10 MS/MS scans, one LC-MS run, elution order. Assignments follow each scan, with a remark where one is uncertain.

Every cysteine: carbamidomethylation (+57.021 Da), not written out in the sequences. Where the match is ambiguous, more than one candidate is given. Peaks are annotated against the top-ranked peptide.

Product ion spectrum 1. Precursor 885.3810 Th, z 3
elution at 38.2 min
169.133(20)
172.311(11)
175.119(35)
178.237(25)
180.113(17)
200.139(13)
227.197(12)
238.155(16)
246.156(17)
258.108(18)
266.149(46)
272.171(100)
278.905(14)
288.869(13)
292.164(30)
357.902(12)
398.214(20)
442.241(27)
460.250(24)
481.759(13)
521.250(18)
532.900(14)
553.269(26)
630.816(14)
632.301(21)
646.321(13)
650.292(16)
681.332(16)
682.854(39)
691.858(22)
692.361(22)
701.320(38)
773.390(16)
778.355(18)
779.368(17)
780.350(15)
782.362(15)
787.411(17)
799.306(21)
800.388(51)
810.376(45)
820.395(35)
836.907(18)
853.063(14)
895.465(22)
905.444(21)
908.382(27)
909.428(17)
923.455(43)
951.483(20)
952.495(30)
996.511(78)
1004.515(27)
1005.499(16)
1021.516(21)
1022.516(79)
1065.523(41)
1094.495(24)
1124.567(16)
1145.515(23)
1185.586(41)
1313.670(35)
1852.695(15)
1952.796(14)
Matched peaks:
175.119: y1
200.139: b2
258.108: internal GAE
272.171: y2
442.241: y4-H2O
460.250: y4
553.269: b5
632.301: y6
681.332: b7
701.320: y7-H3PO4
799.306: y7
800.388: y8-H3PO4
810.376: b8
895.465: a9
905.444: b9-H2O
923.455: b9
996.511: y10-H3PO4
1004.515: b10-H2O
1005.499: b10-NH3
1022.516: b10
1094.495: y10
Match: AKTDHGAEIVY[+79.9663]KS[+79.9663]PVVS[+79.9663]GDTSPR, low, 55%
Neutral mass: 2653.121 Da

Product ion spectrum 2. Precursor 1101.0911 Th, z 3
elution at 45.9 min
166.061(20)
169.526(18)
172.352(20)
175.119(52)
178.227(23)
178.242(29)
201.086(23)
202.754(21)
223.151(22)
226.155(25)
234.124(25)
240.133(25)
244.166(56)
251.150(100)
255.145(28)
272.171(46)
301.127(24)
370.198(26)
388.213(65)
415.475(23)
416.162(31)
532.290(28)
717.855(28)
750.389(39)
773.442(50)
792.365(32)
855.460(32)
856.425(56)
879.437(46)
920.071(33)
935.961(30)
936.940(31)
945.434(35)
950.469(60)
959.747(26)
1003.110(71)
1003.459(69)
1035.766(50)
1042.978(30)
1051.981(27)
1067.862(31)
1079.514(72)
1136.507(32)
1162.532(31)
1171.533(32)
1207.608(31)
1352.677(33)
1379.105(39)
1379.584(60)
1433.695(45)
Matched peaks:
175.119: y1
251.150: b2
255.145: y2-NH3
272.171: y2
370.198: b3-H2O
388.213: b3
532.290: y4
750.389: y6
879.437: y7
950.469: y8
1079.514: y9
1207.608: y10
1433.695: y12
Match: LHHYDERS[+79.9663]DGES[+79.9663]DS[+79.9663]PEKEAEFAPYPR, moderate, 70% or LHHY[+79.9663]DERS[+79.9663]DGESDS[+79.9663]PEKEAEFAPYPR, very low, 10% or LHHY[+79.9663]DERSDGES[+79.9663]DS[+79.9663]PEKEAEFAPYPR, very low, 5%
The peaks do not settle the modification site.
Neutral mass: 3300.251 Da

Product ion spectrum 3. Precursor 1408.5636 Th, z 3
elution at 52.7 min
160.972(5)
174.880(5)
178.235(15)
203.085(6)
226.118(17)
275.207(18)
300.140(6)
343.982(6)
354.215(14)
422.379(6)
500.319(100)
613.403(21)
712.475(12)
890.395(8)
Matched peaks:
203.085: b2
226.118: internal PQ
275.207: y2
300.140: b3
354.215: internal PQK
500.319: y4
613.403: y5
712.475: y6
Match: MAPPPKEVEEDS[+79.9663]EDEEMSEDEDDSS[+79.9663]GEEEVVIPQKK selected as M+1, very low, 10% or MAPPPKEVEEDS[+79.9663]EDEEMSEDEDDS[+79.9663]SGEEEVVIPQKK selected as M+1, very low, 10% or MAPPPKEVEEDS[+79.9663]EDEEMS[+79.9663]EDEDDSSGEEEVVIPQKK selected as M+1, very low, 10% or MAPPPKEVEEDSEDEEMS[+79.9663]EDEDDSS[+79.9663]GEEEVVIPQKK selected as M+1, very low, 10%
The peaks do not settle the modification site.
Neutral mass: 4222.669 Da (M+1 peak)

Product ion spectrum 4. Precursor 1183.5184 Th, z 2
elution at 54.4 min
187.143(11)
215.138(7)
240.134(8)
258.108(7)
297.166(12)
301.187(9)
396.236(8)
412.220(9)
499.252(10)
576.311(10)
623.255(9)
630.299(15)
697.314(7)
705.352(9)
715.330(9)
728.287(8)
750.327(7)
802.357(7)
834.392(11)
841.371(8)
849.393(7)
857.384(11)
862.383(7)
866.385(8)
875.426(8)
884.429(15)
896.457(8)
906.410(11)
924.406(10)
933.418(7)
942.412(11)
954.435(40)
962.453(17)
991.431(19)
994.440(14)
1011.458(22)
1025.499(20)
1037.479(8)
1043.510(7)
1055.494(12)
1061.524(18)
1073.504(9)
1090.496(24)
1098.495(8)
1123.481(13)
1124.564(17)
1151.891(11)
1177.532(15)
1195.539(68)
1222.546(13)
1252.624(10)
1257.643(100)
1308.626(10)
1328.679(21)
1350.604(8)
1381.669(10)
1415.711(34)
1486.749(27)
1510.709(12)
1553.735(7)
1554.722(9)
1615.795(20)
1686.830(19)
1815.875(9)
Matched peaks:
187.143: a2
215.138: b2
412.220: b4-H3PO4
499.252: b5-H3PO4
705.352: y14++
715.330: b7-H3PO4
802.357: b8-H3PO4
857.384: y8
942.412: b19-H2O++
954.435: y9
1011.458: y10
1073.504: b11-H3PO4
1098.495: y11
1177.532: y12-H2O
1195.539: y12
1308.626: y13
1553.735: y16
Match: TLS[+79.9663]QSSESGTLPSGPPGHTMEVS, very low, 35% or TLSQS[+79.9663]SESGTLPSGPPGHTMEVS, very low, 30% or TLSQSS[+79.9663]ESGTLPSGPPGHTMEVS, very low, 20%
The peaks do not settle the modification site.
Neutral mass: 2365.022 Da

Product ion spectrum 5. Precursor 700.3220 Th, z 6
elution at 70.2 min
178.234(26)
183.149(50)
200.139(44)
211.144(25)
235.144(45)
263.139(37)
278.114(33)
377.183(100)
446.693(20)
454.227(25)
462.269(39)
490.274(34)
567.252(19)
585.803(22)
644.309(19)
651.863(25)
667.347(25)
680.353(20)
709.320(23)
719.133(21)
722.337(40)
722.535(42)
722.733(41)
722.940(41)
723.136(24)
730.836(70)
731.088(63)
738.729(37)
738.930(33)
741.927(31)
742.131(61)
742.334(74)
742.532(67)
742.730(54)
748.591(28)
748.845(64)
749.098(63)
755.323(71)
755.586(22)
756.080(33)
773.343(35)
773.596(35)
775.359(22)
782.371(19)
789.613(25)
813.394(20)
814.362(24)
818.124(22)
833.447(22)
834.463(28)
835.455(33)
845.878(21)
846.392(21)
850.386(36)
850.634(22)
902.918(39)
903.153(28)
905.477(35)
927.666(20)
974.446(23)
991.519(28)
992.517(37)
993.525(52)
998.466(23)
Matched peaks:
235.144: a2
263.139: b2
377.183: b3
446.693: y8++
462.269: a4
490.274: b4
567.252: y5
709.320: y13-H2O++
755.323: y7
782.371: y14++
Match: VYNIPLENY[+79.9663]ASGSDHLGSHERPDKFLGPEHGMSSMSR selected as M+2, very low, 25% or VYNIPLENYAS[+79.9663]GSDHLGSHERPDKFLGPEHGMSSMSR selected as M+2, very low, 10% or VYNIPLENYASGS[+79.9663]DHLGSHERPDKFLGPEHGMSSMSR selected as M+2, very low, 10% or VYNIPLENYASGSDHLGS[+79.9663]HERPDKFLGPEHGMSSMSR selected as M+2, very low, 5%
The peaks do not settle the modification site.
Neutral mass: 4195.888 Da (M+2 peak)

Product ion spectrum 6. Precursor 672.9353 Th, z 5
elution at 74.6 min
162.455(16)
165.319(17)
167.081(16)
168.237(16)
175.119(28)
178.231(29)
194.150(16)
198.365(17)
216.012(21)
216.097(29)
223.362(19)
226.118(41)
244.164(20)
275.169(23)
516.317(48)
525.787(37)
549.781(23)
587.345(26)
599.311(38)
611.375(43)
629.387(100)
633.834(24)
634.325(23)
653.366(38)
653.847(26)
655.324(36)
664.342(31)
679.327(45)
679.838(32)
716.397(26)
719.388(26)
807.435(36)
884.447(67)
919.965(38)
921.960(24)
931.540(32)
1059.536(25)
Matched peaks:
216.097: internal SQ
226.118: b2-H2O
275.169: y2
516.317: y5
525.787: b9++
587.345: y6
599.311: b10++
653.847: y12-H2O++
679.327: b11++
716.397: y7
719.388: y13++
884.447: y16++
919.965: y17++
1059.536: y10
Match: DKTIQHVEVFCYASQDLHKDVEEAGALQK selected as M+2, high, 90%
Intensity explained: 43%; Neutral mass: 3359.640 Da (M+2 peak)

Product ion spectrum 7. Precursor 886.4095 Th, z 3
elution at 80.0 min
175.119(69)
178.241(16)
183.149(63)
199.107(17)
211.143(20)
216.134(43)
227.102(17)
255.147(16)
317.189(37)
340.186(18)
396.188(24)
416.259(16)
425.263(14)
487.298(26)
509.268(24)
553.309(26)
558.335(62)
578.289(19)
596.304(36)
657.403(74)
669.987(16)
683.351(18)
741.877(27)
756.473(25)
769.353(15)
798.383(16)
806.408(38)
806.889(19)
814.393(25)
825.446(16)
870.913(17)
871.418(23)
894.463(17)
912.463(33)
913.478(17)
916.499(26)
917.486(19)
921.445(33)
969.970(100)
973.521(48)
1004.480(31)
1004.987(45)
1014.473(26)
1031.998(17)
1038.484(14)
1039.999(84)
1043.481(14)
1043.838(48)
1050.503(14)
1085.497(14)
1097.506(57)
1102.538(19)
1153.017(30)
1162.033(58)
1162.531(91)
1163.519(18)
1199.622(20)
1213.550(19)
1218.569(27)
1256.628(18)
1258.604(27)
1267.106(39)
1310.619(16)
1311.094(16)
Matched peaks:
175.119: y1
317.189: y3
416.259: y4
487.298: y5
558.335: y6
657.403: y7
756.473: y8
916.499: y9
973.521: y10
1199.622: y12
1256.628: y13
Match: GAAS[+79.9663]STDSLDTLSNGPEGCVVAAVAAR selected as M+1, very low, 25% or GAASS[+79.9663]TDSLDTLSNGPEGCVVAAVAAR selected as M+1, very low, 20% or GAASSTDS[+79.9663]LDTLSNGPEGCVVAAVAAR selected as M+1, very low, 15% or GAASSTDSLDTLS[+79.9663]NGPEGCVVAAVAAR selected as M+1, very low, 10%
The peaks do not settle the modification site.
Neutral mass: 2656.207 Da (M+1 peak)

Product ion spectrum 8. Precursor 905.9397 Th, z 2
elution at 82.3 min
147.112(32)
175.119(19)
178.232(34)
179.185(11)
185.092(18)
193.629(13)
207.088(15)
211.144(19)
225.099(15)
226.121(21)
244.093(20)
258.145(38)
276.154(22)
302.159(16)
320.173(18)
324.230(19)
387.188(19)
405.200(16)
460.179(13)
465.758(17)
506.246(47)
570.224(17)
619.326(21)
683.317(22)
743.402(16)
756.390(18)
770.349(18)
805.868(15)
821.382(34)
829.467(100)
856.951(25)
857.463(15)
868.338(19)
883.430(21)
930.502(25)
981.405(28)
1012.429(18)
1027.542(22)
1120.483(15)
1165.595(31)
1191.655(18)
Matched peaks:
147.112: y1
207.088: internal SH-H2O
211.144: internal IP
225.099: internal SH
258.145: y2-H2O
276.154: y2
320.173: b3-H2O
324.230: internal IPL
387.188: y3-H2O
405.200: y3
506.246: y4
619.326: y5
756.390: y13-H3PO4++
770.349: b7-H3PO4
829.467: y7
883.430: b8-H3PO4
981.405: b8
Match: LSHS[+79.9663]DTFIPLLTEEK selected as M+1, moderate, 65% or LSHSDT[+79.9663]FIPLLTEEK selected as M+1, very low, 25% or LS[+79.9663]HSDTFIPLLTEEK selected as M+1, very low, 10%
The peaks do not settle the modification site.
Neutral mass: 1809.865 Da (M+1 peak)

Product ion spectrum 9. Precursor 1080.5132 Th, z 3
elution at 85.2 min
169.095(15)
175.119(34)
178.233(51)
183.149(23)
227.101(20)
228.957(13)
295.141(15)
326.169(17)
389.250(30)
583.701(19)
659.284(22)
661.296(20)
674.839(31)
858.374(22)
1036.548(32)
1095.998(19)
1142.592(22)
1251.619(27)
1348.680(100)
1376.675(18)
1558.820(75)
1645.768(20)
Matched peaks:
175.119: y1
227.101: internal PE
326.169: internal PEV
389.250: y3
659.284: b6
674.839: y12++
858.374: b8
1036.548: y9
1251.619: y11
1348.680: y12
1558.820: y14
Match: M[+15.9949]HSSVTQATQTS[+79.9663]PEVPLPSQSANFLDITR selected as M+1, moderate, 70% or M[+15.9949]HSSVTQATQT[+79.9663]SPEVPLPSQSANFLDITR selected as M+1, very low, 10% or M[+15.9949]HSSVTQAT[+79.9663]QTSPEVPLPSQSANFLDITR selected as M+1, very low, 5%
The peaks do not settle the modification site.
Neutral mass: 3238.518 Da (M+1 peak)

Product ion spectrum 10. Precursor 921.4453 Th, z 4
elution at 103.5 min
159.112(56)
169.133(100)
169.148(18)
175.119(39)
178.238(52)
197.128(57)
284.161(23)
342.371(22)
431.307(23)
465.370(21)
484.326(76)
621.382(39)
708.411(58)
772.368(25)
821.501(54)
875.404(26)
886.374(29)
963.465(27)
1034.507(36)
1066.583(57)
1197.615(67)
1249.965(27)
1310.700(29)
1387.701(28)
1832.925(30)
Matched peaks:
159.112: a2
169.133: internal VP-CO
175.119: y1
197.128: internal VP
284.161: b3
484.326: y4
621.382: y5
708.411: y6
821.501: y7
963.465: y17-H2O++
1066.583: y9
1197.615: y10
1310.700: y11
Match: SVPVSSGGEGETSPHSLEAS[+79.9663]PLGQLMNMLSHPVIR selected as M+2, very low, 35% or SVPVSSGGEGETS[+79.9663]PHSLEASPLGQLMNMLSHPVIR selected as M+2, very low, 25% or SVPVSSGGEGETSPHS[+79.9663]LEASPLGQLMNMLSHPVIR selected as M+2, very low, 5% or SVPVSS[+79.9663]GGEGETSPHSLEASPLGQLMNMLSHPVIR selected as M+2, very low, 5%
The peaks do not settle the modification site.
Neutral mass: 3681.752 Da (M+2 peak)

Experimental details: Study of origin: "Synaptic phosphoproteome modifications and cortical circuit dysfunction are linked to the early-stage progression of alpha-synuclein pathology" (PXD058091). Derived from Mus musculus. Conditions of this sample: strain: C57; material: sensorimotor cortex homogenate; treatment: alpha-synuclein preformed fibrils; time: 3 months post-injection; extract: phosphopeptide enrichment (PolyMAC). Proteolytic enzyme: trypsin. The mass spectrometer used was Orbitrap Fusion Lumos, with HCD as the fragmentation method.